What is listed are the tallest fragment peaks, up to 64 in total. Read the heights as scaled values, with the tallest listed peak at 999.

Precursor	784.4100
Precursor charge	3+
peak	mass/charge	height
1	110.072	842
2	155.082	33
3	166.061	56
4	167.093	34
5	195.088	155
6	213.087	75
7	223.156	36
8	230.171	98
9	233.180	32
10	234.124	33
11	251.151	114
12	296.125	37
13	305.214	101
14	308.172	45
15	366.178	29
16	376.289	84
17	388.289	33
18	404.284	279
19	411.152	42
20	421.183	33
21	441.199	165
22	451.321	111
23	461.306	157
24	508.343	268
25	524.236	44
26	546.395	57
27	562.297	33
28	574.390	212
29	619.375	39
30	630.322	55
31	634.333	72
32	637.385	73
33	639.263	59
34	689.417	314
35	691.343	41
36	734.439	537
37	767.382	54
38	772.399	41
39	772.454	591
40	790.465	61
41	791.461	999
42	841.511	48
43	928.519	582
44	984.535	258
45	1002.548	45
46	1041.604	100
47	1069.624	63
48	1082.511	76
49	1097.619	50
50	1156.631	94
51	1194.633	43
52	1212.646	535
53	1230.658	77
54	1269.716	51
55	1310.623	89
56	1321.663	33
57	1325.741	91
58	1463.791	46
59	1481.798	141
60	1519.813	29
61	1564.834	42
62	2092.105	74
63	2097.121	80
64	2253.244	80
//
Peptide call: (tmtpro)-VGIDT(ph)PDIDIHGPEGK(tmtpro)
ID confidence: 0.99
Next best: nothing close
Chemical formula: C88[13C]14H166N21[15N]4O35P; Intensity explained: 85%; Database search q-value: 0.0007; Protein: Neuroblast differentiation-associated protein AHNAK (AHNAK, Q09666); Organism: Homo sapiens; Neutral mass: 2350.208 Da
Annotated peaks:
  110.07 immonium H
  155.08 internal GP
  167.09 internal HG-CO
  195.09 internal HG
  213.09 internal PD
  223.16 internal IH-CO
  251.15 internal IH
  305.21 tag ion
  308.17 internal IHG
  366.18 internal DIH
  376.29 a1
  404.28 b1
  421.18 internal HGPE
  441.20 internal PDID
  451.32 y1
  461.31 b2
  508.34 y2
  546.40 a3
  574.39 b3
  619.38 y3-H2O
  637.39 y3
  689.42 b4
  691.34 internal PDIDIH
  734.44 y4
  772.45 b5-H3PO4
  791.46 y5
  928.52 y6
  984.54 b7-H3PO4
  1041.60 y7
  1082.51 b7
  1097.62 b8-H3PO4
  1156.63 y8
  1212.65 b9-H3PO4
  1269.72 y9
  1310.62 b9
  1325.74 b10-H3PO4
  1463.79 y11-H2O
  1481.80 y11
  1519.81 b12-H3PO4
  1564.83 y12-H3PO4

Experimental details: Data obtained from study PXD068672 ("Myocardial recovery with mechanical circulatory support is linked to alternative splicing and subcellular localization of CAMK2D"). The sample derives from Homo sapiens. Sample conditions: material: left ventricular myocardium. Proteolysis: trypsin. The data come from Q Exactive HF-X. The software merged each recognised isotope cluster into one peak at charge 1.